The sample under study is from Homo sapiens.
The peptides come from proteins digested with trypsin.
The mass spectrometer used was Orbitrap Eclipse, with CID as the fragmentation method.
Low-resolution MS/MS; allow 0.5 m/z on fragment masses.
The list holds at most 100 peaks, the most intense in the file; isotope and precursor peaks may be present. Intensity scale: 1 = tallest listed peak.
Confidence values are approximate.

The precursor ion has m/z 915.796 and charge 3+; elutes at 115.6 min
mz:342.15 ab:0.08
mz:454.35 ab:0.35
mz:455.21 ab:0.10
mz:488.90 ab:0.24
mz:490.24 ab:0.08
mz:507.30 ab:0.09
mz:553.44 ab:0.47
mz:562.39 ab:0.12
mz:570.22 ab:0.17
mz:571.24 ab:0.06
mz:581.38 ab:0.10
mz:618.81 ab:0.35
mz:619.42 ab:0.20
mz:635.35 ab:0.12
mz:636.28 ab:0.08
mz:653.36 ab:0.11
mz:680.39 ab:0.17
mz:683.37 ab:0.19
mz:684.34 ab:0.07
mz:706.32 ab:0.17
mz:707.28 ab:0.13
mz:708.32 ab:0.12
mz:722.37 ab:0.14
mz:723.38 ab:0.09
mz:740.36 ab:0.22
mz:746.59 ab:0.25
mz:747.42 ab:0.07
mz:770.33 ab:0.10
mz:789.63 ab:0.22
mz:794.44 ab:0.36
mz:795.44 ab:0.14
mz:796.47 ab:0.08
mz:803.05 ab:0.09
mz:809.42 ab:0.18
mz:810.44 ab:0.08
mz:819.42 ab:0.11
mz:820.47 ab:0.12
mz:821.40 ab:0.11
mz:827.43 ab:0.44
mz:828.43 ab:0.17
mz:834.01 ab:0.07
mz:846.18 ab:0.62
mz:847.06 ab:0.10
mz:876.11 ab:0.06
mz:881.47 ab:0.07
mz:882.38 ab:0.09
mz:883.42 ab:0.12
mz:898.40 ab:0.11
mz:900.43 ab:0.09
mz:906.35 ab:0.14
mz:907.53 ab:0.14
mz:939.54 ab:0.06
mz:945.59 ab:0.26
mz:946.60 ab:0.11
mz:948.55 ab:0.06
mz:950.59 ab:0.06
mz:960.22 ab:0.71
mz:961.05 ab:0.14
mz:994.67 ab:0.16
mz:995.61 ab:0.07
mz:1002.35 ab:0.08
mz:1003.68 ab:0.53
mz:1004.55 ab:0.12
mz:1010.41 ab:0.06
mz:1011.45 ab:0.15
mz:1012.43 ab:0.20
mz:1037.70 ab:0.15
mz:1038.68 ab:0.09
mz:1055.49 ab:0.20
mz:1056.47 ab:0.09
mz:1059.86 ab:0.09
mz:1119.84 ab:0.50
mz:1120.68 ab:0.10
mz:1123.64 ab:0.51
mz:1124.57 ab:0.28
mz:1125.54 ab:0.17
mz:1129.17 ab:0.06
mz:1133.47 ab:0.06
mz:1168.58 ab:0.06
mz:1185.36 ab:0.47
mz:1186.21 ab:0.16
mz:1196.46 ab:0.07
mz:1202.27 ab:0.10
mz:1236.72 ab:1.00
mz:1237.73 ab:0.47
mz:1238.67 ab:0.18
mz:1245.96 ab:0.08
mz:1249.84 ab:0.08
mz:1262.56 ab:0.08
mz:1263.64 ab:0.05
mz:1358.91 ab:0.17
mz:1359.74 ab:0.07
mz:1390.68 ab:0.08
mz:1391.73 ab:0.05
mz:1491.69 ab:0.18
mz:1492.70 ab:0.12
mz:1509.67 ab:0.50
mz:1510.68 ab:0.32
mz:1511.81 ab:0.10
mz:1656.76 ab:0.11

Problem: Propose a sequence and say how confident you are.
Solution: (tmtpro)-FEVNISELPDEIDISSYIEQT
How sure: 99%

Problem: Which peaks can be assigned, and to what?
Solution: y4 at 490.24 | y5 at 653.36 | y6 at 740.36 | y7 at 827.43 | y9 at 1055.49 | y10 at 1168.58 | y13 at 1509.67 | b2 at 581.38 | b3 at 680.39 | b4 at 794.44 | b5 at 907.53 | b5^2 at 454.35 | b7 at 1123.64 | b8 at 1236.72 | b8^2 at 618.81 | b11^2 at 789.63 | b12^2 at 846.18 | b14^2 at 960.22 | b15^2 at 1003.68 | b18^2 at 1185.36 | b19^2 at 1249.84 | y5-18 at 635.35 | y6-18 at 722.37 | y7-18 at 809.42 | y13-18 at 1491.69 | b17-18^2 at 1119.84 | a2 at 553.44 | b15-18^2 or b6 at 994.67 | b4 iso1 at 795.44 | y7 iso1 at 828.43 | y9 iso1 at 1056.47 | b7 iso1 at 1124.57 | b8 iso1 at 1237.73 | y13-18 iso1 at 1492.70 | y13 iso1 at 1510.68

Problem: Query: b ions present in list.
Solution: b2, b3, b4, b5, b7, b8, b11, b12, b14, b15, b18 and b19.

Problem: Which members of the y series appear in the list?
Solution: y4, y5, y6, y7, y9, y10 and y13.

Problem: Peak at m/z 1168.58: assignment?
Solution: The peak at m/z 1168.58 is assigned to y10, which represents the last 10 residues (IDISSYIEQT), charge 1+.

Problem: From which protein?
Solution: Spliceosome RNA helicase DDX39B (DDX39B, Q13838), residues 407 to 427.